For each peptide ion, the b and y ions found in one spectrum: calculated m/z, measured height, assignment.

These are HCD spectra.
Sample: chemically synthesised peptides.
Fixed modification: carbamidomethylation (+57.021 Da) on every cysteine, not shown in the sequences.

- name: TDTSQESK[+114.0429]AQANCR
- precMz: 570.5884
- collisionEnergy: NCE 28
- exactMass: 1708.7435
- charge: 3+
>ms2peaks
m/z:217.082 I:6802 id:b2+
m/z:318.130 I:800 id:b3+
m/z:324.648 I:600 id:y5++
m/z:335.150 I:800 id:y2+
m/z:405.162 I:500 id:b4+
m/z:449.193 I:3301 id:y3+
m/z:481.235 I:1600 id:y7++
m/z:520.230 I:8799 id:y4+
m/z:524.751 I:1899 id:y8++
m/z:533.220 I:800 id:b5+
m/z:589.273 I:1300 id:y9++
m/z:648.288 I:5298 id:y5+
m/z:653.302 I:1100 id:y10++
m/z:696.818 I:4099 id:y11++
m/z:719.325 I:5298 id:y6+
m/z:747.342 I:10000 id:y12++
m/z:804.855 I:1600 id:y13++
m/z:1048.495 I:600 id:y8+
m/z:1177.538 I:900 id:y9+
END

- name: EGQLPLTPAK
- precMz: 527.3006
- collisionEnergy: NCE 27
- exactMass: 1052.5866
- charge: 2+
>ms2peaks
m/z:147.113 I:200 id:y1+
m/z:313.697 I:1100 id:y6++
m/z:315.130 I:2400 id:b3+
m/z:315.203 I:2000 id:y3+
m/z:370.239 I:200 id:y7++
m/z:416.250 I:700 id:y4+
m/z:428.214 I:600 id:b4+
m/z:434.269 I:100 id:y8++
m/z:529.334 I:300 id:y5+
m/z:626.387 I:10000 id:y6+
m/z:739.471 I:1300 id:y7+
END

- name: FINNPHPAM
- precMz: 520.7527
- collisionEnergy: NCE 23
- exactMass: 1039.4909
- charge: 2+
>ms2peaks
m/z:150.058 I:300 id:y1+
m/z:261.160 I:3000 id:b2+
m/z:318.148 I:1500 id:y3+
m/z:375.203 I:1100 id:b3+
m/z:390.677 I:200 id:y7++
m/z:446.227 I:800 id:b8++
m/z:447.219 I:400 id:y8++
m/z:455.207 I:400 id:y4+
m/z:489.246 I:1300 id:b4+
m/z:552.260 I:2400 id:y5+
m/z:666.303 I:900 id:y6+
m/z:723.357 I:800 id:b6+
m/z:780.346 I:10000 id:y7+
m/z:893.430 I:600 id:y8+
END